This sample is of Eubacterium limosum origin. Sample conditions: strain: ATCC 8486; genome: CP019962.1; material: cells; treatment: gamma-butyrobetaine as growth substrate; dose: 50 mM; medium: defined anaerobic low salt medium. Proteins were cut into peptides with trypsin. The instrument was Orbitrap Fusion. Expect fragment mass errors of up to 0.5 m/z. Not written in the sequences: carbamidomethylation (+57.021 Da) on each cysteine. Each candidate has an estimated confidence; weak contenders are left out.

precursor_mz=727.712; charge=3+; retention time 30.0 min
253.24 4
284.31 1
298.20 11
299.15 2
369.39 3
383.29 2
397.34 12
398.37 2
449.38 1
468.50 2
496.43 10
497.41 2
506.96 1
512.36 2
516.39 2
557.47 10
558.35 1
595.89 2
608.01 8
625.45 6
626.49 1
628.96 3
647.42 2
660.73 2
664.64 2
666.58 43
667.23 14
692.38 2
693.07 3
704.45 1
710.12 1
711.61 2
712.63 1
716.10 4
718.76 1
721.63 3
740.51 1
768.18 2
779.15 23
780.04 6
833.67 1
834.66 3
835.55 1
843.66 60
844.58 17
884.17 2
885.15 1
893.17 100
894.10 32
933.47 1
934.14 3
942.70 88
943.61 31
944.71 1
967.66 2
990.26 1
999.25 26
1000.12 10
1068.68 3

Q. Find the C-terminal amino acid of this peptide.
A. K (lysine).

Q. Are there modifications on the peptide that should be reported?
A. No, none to report.

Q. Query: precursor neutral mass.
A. From (m/z − 1.00728) × 3 we get 2180.114 Da.

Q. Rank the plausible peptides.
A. ALIVVEDNITTDHIMPSNAK (confidence 99%)

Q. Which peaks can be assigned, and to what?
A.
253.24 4 ?
284.31 1 ?
298.20 11 b3
299.15 2 ?
369.39 3 a4
383.29 2 ?
397.34 12 b4
398.37 2 b4 iso1
449.38 1 ?
468.50 2 ?
496.43 10 b5
497.41 2 b5 iso1
506.96 1 ?
512.36 2 ?
516.39 2 y5
557.47 10 y10^2
558.35 1 ?
595.89 2 ?
608.01 8 y11^2
625.45 6 b6
626.49 1 b6 iso1
628.96 3 y17^3
647.42 2 y6
660.73 2 ?
664.64 2 ?
666.58 43 y18^3
667.23 14 ?
692.38 2 ?
693.07 3 ?
704.45 1 ?
710.12 1 ?
711.61 2 b13^2
712.63 1 ?
716.10 4 ?
718.76 1 ?
721.63 3 y13^2
740.51 1 ?
768.18 2 ?
779.15 23 y14^2
780.04 6 ?
833.67 1 ?
834.66 3 y15-H2O^2
835.55 1 ?
843.66 60 y15^2
844.58 17 ?
884.17 2 ?
885.15 1 ?
893.17 100 y16^2
894.10 32 ?
933.47 1 ?
934.14 3 ?
942.70 88 y17^2
943.61 31 ?
944.71 1 ?
967.66 2 b9
990.26 1 ?
999.25 26 y18^2
1000.12 10 ?
1068.68 3 b10

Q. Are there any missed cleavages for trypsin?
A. No missed sites.

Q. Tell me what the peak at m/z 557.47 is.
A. You are looking at y10^2 at m/z 557.47, which corresponds to the last 10 residues (TDHIMPSNAK), charge 2+.

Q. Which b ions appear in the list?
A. b3, b4, b5, b6, b9, b10 and b13.

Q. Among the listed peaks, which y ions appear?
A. y5, y6, y10, y11, y13, y14, y15, y16, y17 and y18.